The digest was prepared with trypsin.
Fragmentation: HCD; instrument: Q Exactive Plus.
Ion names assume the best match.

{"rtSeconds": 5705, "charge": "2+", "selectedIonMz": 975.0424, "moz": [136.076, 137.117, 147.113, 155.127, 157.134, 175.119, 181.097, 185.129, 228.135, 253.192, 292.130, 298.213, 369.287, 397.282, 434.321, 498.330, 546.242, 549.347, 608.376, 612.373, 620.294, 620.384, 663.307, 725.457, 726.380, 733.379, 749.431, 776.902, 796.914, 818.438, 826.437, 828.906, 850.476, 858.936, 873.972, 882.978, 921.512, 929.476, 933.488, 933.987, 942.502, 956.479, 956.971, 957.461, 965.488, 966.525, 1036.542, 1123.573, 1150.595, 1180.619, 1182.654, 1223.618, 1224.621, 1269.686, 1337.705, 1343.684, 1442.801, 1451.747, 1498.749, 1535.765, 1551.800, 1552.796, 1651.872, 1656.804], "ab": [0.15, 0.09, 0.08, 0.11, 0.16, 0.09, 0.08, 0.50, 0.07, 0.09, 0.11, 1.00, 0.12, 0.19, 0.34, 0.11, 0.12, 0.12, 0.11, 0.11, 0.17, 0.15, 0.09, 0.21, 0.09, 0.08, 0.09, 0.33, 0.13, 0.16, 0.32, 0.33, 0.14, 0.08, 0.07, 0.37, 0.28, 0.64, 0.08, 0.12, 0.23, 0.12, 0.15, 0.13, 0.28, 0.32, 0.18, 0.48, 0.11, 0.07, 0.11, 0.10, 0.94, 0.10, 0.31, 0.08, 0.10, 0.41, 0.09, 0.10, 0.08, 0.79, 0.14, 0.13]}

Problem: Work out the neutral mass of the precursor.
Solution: It is 1948.070 Da, since (m/z − 1.00728) × 2 gives that value.

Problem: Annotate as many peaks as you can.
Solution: {"y1 +K[Label:13C(6)15N(2)]": 155.13, "y3 +LR[Label:13C(6)15N(4)]": 434.32, "y4 +D": 549.35, "y5 +A": 620.38, "y6 +E": 749.43, "y7 +T": 850.48, "y8 +A": 921.51, "y9 +D": 1036.54, "y10 +S": 1123.57, "y11 +T": 1224.62, "y12 +L": 1337.71, "y13 +N": 1451.75, "y13 2+": 726.38, "y14 +T": 1552.80, "y14 2+": 776.90, "y15 +V": 1651.87, "y15 2+": 826.44, "y16 2+ +L": 882.98, "b2 +AI": 185.13, "b3 +L": 298.21, "b4 +V": 397.28, "b5 +T": 498.33, "b6 +N": 612.37, "b7 +L": 725.46, "y1-H2O": 137.12, "y14-NH3": 1535.77, "y16-H2O 2+": 873.97, "a2": 157.13, "a4": 369.29, "precursor-NH3 2+": 966.53, "int NL": 228.14}

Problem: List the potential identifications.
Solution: AILVTNLTSDATEADLR[Label:13C(6)15N(4)]K[Label:13C(6)15N(2)] [0.99]

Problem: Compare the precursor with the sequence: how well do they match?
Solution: The calculated m/z comes out at 975.0371, for an error of +5.5 ppm.

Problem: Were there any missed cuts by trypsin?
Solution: None present.

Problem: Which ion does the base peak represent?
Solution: The peak at m/z 298.213 comes from b3, that is, the first 3 residues (AIL), charge 1+.

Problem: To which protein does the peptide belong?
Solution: DNA-binding protein modulo (mod, P13469), residues 421 to 438.